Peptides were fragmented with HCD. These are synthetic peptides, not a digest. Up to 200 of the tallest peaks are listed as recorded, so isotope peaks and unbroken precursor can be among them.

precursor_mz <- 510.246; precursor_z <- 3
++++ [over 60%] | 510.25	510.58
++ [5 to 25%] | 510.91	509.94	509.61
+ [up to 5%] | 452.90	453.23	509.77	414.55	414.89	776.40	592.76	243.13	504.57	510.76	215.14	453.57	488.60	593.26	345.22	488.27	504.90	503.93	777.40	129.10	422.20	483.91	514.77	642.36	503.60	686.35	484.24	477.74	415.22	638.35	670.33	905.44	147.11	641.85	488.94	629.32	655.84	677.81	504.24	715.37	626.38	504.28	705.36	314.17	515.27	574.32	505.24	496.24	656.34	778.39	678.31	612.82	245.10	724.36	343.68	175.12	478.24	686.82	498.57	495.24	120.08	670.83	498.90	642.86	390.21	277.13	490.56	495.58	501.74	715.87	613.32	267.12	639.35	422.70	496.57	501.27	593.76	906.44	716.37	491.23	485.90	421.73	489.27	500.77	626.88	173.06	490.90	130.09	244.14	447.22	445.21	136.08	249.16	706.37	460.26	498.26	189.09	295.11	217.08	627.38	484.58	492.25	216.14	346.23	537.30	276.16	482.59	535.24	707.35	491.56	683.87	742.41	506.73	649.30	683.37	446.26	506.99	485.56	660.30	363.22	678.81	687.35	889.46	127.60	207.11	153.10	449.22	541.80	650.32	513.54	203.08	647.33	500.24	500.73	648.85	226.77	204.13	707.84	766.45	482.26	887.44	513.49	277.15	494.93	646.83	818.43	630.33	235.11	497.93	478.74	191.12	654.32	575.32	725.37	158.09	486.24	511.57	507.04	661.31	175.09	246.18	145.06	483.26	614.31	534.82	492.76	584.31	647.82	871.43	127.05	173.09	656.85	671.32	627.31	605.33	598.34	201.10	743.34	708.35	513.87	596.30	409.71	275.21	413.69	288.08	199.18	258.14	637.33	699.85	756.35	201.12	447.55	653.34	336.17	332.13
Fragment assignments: y1 +R 175.12, y3 +LG 345.22, y4 +D 460.26, y6 +PE 686.35, y6²⁺ 343.68, y7²⁺ +R 421.73, y8²⁺ +W 514.77, y10³⁺ +GR 414.55, y11³⁺ +D 452.90, b2 +GD 173.06, b3 +D 288.08, b7²⁺ 422.20, b9²⁺ +PE 535.24, b10²⁺ +D 592.76, b11²⁺ +L 649.30, b12²⁺ +G 677.81, y1-NH3 158.09, y9-NH3²⁺ 584.31, y10-NH3²⁺ 612.82, y11-NH3²⁺ 670.33, b7-NH3²⁺ 413.69, a2 145.06, prec-H2O³⁺ 504.24, prec-NH3³⁺ 504.57, prec³⁺ 510.25, y3 iso1 346.23, y10³⁺ iso1 414.89, y10³⁺ iso2 415.22, b7²⁺ iso1 422.70, y11³⁺ iso1 453.23, y11³⁺ iso2 453.57, prec-NH3³⁺ iso1 504.90, prec-NH3³⁺ iso2 505.24, y8²⁺ iso1 515.27, b10²⁺ iso1 593.26, b10²⁺ iso2 593.76, y10-NH3²⁺ iso1 613.32, y11-NH3²⁺ iso1 670.83, b12²⁺ iso1 678.31, b12²⁺ iso2 678.81, y6 iso1 687.35
First choice: GDDGRWRPEDLGR
Assignment confidence: 99%
PTMs: none; Molecular formula: C63H97N23O22; Theoretical neutral mass: 1527.7179 Da; Cleavages seen: 9 of 12; Order not fixed by the main ion series: G1-D2, G4-R5, P8-E9